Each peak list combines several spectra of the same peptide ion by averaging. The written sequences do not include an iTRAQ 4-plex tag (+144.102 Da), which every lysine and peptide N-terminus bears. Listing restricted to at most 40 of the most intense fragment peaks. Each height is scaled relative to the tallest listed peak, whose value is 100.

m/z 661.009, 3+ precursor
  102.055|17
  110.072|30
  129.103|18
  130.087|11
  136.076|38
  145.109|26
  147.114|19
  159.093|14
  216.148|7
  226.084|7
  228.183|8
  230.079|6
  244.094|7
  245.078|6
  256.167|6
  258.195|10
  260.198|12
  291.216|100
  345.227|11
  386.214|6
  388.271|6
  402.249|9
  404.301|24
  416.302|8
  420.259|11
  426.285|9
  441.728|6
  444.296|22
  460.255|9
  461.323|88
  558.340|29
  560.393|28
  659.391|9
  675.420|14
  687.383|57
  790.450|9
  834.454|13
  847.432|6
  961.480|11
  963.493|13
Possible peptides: {"LSVNEFENNDDVGLK": "99%"}
Mods: only the fixed ones | Chemical formula: C80[13C]6H137N21[15N]2O30 | Cleavages seen: 13 of 14
Marked peaks: y1 at 291.216; y2 at 404.301; y3 at 461.323; y4 at 560.393; y5 at 675.420; y6 at 790.450; b1 at 258.195; b2 at 345.227; b3 at 444.296; b4 at 558.340; b5 at 687.383; b6 at 834.454; b7 at 963.493; b3-H2O at 426.285; a3 at 416.302; a5 at 659.391; internal NE-H2O at 226.084; internal ND at 230.079; internal NE at 244.094; Imm-E at 102.055; tag ion at 145.109

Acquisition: The sample was prepared from Plasmodium falciparum. How were the ions fragmented? By HCD.